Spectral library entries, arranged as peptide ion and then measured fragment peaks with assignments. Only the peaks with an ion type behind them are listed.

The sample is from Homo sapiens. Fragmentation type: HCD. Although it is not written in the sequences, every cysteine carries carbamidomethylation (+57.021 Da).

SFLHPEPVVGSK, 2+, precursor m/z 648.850
110.071	38	imm. H
129.102	9	y1-H2O
130.086	4	y1-NH3
147.112	6	y1
197.127	3	internal PV
207.112	10	a2
223.155	7	internal LH-CO
227.102	4	internal PE
234.143	5	y2
235.106	14	b2
251.149	10	internal LH
291.165	14	y3
296.196	3	internal PVV
348.191	3	b3
390.233	12	y4
406.727	3	y8++
423.222	4	internal PEPV
457.254	25	a4
466.252	5	y9-H2O++
475.258	28	y9++
485.249	34	b4
522.294	9	internal PEPVV
531.801	3	y10++
532.300	3	y10++ 13C
586.354	30	y6
605.329	3	y11++
639.841	3	prec-H2O++
640.339	3	prec-NH3++
711.346	5	b6
715.396	4	y7
794.442	5	y8-H2O
812.448	100	y8
907.465	8	b8
931.499	4	y9-H2O
949.507	11	y9
1006.533	5	b9
1062.585	2	y10
1132.571	3	b11-H2O
Estimated confidence: 99%